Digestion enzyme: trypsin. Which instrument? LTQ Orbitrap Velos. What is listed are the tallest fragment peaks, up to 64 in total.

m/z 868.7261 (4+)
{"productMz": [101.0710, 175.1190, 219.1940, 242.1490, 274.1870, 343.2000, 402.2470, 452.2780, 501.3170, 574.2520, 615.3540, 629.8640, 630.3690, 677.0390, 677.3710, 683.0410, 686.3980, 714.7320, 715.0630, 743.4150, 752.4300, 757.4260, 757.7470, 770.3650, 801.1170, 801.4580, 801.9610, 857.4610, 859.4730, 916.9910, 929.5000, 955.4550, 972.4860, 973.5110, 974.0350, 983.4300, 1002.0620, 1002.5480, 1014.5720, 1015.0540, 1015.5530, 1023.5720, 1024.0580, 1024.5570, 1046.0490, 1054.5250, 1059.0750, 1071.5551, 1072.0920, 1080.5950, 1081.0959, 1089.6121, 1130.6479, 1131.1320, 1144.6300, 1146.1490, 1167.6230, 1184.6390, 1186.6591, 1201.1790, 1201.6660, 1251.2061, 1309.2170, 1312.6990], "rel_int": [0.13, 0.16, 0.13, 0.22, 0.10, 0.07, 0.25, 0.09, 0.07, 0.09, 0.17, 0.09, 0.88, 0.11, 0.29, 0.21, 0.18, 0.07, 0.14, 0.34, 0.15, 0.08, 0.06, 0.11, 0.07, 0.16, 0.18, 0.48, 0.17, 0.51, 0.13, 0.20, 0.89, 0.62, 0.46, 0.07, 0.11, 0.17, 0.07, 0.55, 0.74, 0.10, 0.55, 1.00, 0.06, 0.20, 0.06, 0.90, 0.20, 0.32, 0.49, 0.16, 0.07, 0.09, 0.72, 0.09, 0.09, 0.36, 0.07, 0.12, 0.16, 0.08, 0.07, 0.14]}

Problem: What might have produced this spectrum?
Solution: (+304.21)-FFNGGK(+304.21)PFVDDLTLQIVDNGANVQVR
Probability: 0.99

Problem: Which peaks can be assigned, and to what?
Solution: 101.0710 -> immonium Q; 175.1190 -> y1; 242.1490 -> internal LQ; 274.1870 -> y2; 343.2000 -> internal TLQ; 402.2470 -> y3; 452.2780 -> b1; 501.3170 -> y4; 574.2520 -> internal PFVDD; 615.3540 -> y5; 630.3690 -> b6 2+; 686.3980 -> y6; 743.4150 -> y7; 752.4300 -> b8 2+; 801.9610 -> b9 2+; 857.4610 -> y8; 859.4730 -> b10 2+; 916.9910 -> b11 2+; 955.4550 -> y9-NH3; 972.4860 -> y9; 1015.0540 -> b13-H2O 2+; 1015.5530 -> b13-NH3 2+; 1024.0580 -> b13 2+; 1024.5570 -> b13 2+ isotope; 1054.5250 -> y10-NH3; 1071.5551 -> y10; 1072.0920 -> b14-NH3 2+; 1080.5950 -> b14 2+; 1081.0959 -> b14 2+ isotope; 1144.6300 -> b15 2+; 1167.6230 -> y11-NH3; 1184.6390 -> y11; 1201.1790 -> b16 2+; 1312.6990 -> y12

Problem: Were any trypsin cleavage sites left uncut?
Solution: It has none.